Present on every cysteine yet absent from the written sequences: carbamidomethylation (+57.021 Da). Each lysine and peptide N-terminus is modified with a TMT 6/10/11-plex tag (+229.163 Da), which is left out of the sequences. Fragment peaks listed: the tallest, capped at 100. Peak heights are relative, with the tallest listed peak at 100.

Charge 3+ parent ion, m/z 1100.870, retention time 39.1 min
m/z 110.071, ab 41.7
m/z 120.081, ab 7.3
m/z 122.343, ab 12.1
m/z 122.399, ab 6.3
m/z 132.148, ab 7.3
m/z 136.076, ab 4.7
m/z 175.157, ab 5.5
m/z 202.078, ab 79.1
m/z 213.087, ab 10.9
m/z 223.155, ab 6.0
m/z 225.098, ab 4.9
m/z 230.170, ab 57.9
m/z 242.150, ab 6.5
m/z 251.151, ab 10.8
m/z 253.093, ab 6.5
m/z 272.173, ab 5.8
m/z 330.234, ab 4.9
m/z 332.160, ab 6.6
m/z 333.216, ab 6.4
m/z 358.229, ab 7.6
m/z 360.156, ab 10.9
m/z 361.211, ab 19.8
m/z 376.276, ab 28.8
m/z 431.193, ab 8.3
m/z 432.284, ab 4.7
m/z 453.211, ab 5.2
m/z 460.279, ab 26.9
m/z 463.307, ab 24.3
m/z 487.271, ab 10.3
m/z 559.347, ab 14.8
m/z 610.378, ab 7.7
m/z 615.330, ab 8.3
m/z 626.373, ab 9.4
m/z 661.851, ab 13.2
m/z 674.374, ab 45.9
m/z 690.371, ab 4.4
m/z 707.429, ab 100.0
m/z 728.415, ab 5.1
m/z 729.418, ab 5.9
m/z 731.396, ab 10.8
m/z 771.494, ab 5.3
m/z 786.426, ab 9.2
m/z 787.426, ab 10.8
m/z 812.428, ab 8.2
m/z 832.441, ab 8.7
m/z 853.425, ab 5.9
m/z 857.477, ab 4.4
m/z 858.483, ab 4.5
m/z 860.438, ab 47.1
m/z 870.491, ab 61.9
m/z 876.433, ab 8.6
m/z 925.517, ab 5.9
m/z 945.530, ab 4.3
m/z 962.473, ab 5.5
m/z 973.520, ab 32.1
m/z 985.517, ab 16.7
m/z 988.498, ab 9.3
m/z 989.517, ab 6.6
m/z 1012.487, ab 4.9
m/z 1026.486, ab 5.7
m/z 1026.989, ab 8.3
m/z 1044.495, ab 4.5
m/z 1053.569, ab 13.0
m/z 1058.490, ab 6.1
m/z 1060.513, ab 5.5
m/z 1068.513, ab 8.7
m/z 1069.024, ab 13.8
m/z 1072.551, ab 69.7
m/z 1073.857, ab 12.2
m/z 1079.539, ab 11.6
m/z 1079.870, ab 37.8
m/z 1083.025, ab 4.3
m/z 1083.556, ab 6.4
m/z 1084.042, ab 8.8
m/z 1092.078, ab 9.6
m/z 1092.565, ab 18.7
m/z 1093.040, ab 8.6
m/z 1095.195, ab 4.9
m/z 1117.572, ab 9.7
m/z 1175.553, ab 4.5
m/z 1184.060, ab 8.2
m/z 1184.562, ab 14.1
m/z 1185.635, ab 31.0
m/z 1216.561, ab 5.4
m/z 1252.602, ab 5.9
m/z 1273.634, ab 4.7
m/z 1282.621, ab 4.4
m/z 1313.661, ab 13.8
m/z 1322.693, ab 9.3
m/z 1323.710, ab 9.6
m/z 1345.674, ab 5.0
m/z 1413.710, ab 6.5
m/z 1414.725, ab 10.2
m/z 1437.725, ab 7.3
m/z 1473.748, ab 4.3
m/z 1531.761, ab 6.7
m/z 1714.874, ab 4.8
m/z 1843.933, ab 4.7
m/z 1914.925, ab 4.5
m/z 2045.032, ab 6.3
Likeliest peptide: MVVDGEIQPDFAMNSDHLSDYPFSK
Confidence: 85%
Also possible: none close
Modified residues: only the fixed ones | Matched intensity: 60% | Observed mass: 3299.588 Da
Peak labels: y1 +K = 376.276, y2 +S = 463.307, y3 +F = 610.378, y4 +P = 707.429, y5 +Y = 870.491, y6 +D = 985.517, y7 +S = 1072.551, y8 +L = 1185.635, y9 +H = 1322.693, y9++ = 661.851, y10 +D = 1437.725, b1 +M = 361.211, b2 +V = 460.279, b3 +V = 559.347, b4 +D = 674.374, b5 +G = 731.396, b6 +E = 860.438, b7 +I = 973.520, b10 +QPD = 1313.661, b12 +FA = 1531.761, b17++ = 1058.490, y2-H2O++ = 223.155, a1 = 333.216, a2 = 432.284, a6 = 832.441, a7 = 945.530, precursor-NH3+++ = 1095.195, internal-PD = 213.087, internal-DH-CO = 225.098, internal-IQ = 242.150, internal-HL = 251.151, internal-DH = 253.093, internal-PFS = 332.160, internal-PDF = 360.156, internal-PDFA = 431.193, internal-SDHL = 453.211, H immonium = 110.071, F immonium = 120.081, Y immonium = 136.076, tag ion = 230.170

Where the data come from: The sample was taken from Chryseobacterium sp. P567. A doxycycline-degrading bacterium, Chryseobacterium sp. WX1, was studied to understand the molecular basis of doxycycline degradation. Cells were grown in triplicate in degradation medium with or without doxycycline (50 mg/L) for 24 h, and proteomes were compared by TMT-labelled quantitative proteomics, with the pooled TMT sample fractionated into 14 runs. Conditions of this sample: strain: WX1; material: cells; time: 24 h; medium: doxycycline degradation medium. The protease here was trypsin. Data were collected with HCD fragmentation on Orbitrap Exploris 480.